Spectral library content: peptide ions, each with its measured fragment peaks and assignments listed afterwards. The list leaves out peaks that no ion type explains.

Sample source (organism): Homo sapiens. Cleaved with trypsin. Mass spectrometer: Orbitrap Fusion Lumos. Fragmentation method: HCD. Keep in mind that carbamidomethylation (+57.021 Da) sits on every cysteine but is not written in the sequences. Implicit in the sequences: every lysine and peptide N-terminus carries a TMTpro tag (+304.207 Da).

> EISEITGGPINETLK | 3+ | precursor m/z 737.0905
ion 451.320: 100 <y1>
ion 1091.589: 83 <b8>
ion 763.415: 74 <b4>
ion 665.451: 58 <y3>
ion 564.404: 56 <y2>
ion 876.499: 49 <b5>
ion 183.149: 45 <PI-CO internal>
ion 908.536: 41 <y5>
ion 977.546: 26 <b6>
ion 794.493: 23 <y4>
ion 1034.568: 21 <b7>
ion 434.257: 21 <b1>
ion 547.341: 20 <b2>
ion 325.187: 16 <PIN internal>
ion 634.373: 13 <b3>
ion 891.512: 11 <y5-NH3>
ion 305.214: 11 <intact tag>
ion 959.536: 10 <b6-H2O>
ion 244.093: 10 <NE internal>
ion 776.483: 10 <y4-H2O>
ion 745.405: 10 <b4-H2O>
ion 735.420: 9 <a4>
ion 1302.727: 8 <b10 M+1>
ion 1301.724: 7 <b10>
ion 216.098: 7 <TGG internal>
ion 890.525: 7 <y5-H2O>
ion 1016.554: 6 <b7-H2O>
ion 211.144: 6 <PI internal>
ion 1073.578: 6 <b8-H2O>
ion 559.840: 6 <y7++>
ion 155.082: 6 <GP internal>
ion 454.230: 5 <PINE internal>
ion 212.103: 5 <GGP internal>
ion 382.209: 5 <GPIN internal>
ion 1118.673: 5 <y7>
ion 616.362: 5 <b3-H2O>
ion 848.504: 5 <a5>
ion 226.082: 5 <NE-H2O internal>
ion 1021.622: 5 <y6>
Estimated probability: 99%